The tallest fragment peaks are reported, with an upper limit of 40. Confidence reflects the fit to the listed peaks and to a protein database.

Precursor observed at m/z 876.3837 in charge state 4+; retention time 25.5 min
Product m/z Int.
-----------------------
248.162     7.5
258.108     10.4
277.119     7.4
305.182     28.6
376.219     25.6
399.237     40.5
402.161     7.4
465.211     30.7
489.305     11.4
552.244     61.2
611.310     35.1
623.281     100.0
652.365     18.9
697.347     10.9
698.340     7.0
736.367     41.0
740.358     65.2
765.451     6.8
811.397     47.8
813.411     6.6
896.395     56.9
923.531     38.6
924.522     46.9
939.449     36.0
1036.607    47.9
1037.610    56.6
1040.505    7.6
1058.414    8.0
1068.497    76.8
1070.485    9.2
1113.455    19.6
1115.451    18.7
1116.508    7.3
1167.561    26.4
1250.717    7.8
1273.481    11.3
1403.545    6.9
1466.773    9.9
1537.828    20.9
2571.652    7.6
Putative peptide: RIEPDEAQEVFELDRC[Carbamidomethyl]IEC[Carbamidomethyl]GC[Carbamidomethyl]C[Carbamidomethyl]IASC[Carbamidomethyl]GTK, probability 0.99
Mods: carbamidomethylation on C16, carbamidomethylation on C19, carbamidomethylation on C21, carbamidomethylation on C22 and carbamidomethylation on C26
Formula: C141H228N42O52S5
Error: -1.0 ppm
Backbone bonds with an ion: 16 of 28
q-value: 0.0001
Observed mass: 3501.506 Da
Stretches of unproven order: R1-E3, P4-D5, F11-E18, G20-C21, T28-K29
Marked peaks: y6 623.28, b9 1068.50, b6 740.36, y5 552.24, y8 896.40, b7 811.40, y7 736.37, b3 399.24, b8 939.45, b5 611.31, y4 465.21, y3 305.18, b10 1167.56, y10 1113.46, y11 1273.48, internal QE 258.11, a9 1040.51, y2 248.16, internal FE 277.12
Probably mixed in: TIATDNVLGTLYLTQK (2+, m/z 875.98): y3 376.22, y4 489.31, y5 652.37, y6 765.45, y9 1036.61

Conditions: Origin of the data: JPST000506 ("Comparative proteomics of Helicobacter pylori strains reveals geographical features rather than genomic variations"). The sample: organism: Helicobacter pylori. Digest: trypsin.